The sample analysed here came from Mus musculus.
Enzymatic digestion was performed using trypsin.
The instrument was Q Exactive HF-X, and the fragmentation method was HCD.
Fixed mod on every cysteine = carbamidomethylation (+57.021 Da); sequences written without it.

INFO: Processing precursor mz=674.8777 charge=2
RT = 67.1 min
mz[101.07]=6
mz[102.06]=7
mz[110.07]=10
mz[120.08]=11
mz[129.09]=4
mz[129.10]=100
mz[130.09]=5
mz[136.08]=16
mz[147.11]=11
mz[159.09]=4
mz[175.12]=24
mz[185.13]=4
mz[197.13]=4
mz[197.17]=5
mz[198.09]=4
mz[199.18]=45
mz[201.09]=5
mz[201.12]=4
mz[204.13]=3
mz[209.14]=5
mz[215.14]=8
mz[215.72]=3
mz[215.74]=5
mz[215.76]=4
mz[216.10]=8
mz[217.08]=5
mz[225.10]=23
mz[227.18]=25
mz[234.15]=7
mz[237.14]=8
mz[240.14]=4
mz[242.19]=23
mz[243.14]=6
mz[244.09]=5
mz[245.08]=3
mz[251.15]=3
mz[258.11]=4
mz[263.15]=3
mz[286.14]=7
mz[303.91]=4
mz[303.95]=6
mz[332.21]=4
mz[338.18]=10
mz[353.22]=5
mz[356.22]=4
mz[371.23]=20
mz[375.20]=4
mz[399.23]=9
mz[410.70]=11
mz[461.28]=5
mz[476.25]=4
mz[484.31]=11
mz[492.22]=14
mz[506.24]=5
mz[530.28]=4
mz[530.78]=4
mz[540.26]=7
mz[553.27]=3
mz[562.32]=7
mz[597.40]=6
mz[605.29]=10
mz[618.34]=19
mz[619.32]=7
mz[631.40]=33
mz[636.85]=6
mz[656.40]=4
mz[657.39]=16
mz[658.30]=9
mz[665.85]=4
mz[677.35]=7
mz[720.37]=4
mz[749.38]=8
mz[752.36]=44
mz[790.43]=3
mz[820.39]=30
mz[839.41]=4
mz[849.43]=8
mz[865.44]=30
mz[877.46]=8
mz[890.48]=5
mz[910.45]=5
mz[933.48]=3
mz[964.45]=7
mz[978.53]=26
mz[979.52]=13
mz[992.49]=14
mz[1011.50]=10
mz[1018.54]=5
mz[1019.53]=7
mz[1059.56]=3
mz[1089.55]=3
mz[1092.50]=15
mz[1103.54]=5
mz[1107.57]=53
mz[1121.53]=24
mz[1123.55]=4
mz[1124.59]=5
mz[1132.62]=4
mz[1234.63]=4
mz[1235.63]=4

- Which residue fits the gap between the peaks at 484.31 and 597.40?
  A gap of 113.09 fits leucine or isoleucine (L/I), residue mass 113.08.

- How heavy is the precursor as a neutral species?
  It comes to 1347.741 Da, via (m/z − 1.00728) × 2.

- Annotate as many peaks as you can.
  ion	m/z
imm. E	102.06
imm. F	120.08
y1	175.12
b2	242.19
b3-H2O	353.22
int(ELI)	356.22
b3	371.23
y4	476.25
b4	484.31
b5	597.40
y5	605.29
y10^2	618.34
y6	752.36
y7	865.44
y8	978.53
y9-H2O	1089.55
y9	1107.57

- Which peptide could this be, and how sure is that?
  LKELIFEETAR (firm, 99%)
Another precursor seems to contribute: RYADLTEDQLPSCESLK, 3+, precursor 675.66. Ions: y1 147.11, b4 506.24, b5 619.32, b6 720.37, y7 820.39, y8 933.48, b9 1092.50